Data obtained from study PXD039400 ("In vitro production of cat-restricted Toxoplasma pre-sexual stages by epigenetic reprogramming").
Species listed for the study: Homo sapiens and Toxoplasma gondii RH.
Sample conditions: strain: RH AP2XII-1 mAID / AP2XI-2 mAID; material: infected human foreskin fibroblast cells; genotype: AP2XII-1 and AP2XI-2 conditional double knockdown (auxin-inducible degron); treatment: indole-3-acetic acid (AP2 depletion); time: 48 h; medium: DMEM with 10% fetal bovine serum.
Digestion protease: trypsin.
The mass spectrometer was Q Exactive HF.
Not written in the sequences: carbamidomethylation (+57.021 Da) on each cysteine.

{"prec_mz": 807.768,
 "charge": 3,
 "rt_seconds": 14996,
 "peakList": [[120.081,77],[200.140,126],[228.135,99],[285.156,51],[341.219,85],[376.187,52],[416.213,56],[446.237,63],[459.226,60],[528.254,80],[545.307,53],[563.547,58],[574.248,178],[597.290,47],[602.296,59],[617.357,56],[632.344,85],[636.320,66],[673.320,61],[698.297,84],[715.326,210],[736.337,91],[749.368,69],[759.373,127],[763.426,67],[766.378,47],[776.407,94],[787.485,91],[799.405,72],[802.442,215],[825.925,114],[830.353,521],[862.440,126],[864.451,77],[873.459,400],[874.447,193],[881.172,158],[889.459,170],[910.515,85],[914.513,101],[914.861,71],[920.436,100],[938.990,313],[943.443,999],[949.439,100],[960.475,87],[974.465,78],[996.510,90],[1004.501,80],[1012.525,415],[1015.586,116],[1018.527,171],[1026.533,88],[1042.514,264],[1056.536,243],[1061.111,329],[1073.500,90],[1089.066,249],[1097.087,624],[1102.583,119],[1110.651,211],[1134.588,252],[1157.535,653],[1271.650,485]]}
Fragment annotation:
446.237,y4
632.344,y6
802.442,y8
1134.588,y11
1271.650,y12
636.320,y12 2+
1012.525,y18 2+
228.135,b2
285.156,b3
545.307,b5
938.990,b17 2+
1102.583,b20 2+
873.459,y16-NH3 2+
1089.066,y20-NH3 2+
200.140,a2
341.219,internal NLL
120.081,imm(F)
Putative peptide: NIGLFNLLQHHNFAGLSVNNAK, 99%
Modifications: none; Chemical formula: C109H169N33O30; Matched intensity: 29%; Backbone bonds with an ion: 11 of 21; Protein's organism: Toxoplasma gondii; Precursor neutral mass: 2420.282 Da